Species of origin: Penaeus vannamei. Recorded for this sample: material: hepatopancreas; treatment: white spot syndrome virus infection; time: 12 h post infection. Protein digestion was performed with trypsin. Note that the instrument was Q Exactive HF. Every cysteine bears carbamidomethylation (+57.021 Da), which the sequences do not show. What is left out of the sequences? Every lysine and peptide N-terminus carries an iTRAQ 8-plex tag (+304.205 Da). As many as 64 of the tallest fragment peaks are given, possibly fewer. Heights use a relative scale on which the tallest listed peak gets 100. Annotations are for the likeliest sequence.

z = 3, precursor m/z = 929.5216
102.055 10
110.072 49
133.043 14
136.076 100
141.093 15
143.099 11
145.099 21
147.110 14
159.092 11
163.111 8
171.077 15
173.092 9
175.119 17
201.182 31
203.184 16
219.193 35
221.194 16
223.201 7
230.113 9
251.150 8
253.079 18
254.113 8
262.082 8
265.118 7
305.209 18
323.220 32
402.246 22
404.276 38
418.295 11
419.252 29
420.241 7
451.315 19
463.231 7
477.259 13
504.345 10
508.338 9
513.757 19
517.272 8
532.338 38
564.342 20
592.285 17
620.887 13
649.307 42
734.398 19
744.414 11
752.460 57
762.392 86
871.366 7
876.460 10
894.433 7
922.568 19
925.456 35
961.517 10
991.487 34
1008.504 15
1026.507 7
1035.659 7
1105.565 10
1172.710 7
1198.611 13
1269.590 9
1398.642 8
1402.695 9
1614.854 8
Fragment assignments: 451.315 = y1 +K, 508.338 = y2 +G, 752.460 = y4 +PF, 922.568 = y6 +GI, 1035.659 = y7 +L, 1172.710 = y8 +H, 419.252 = b1 +N, 532.338 = b2 +I, 744.414 = b4 +PN[+0.9840], 1402.695 = b10, 1614.854 = b12 +IV, 876.460 = b13^2 +H, 961.517 = b15^2 +LG, 504.345 = a2, 102.055 = Imm-E, 110.072 = Imm-H
Best hit: NIPN[+0.9840]EVTEAEIVHLGIPFGK (prob. 95%)
Chemical formula: C113[13C]14H204N30[15N]2O37
Theoretical neutral mass: 2785.5476 Da
Explained intensity: 25%
Backbone bonds with an ion: 11 of 19
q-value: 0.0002
Species: Penaeus vannamei
Order not shown by the fragments: P3-N4, E5-E10, I11-V12, P17-F18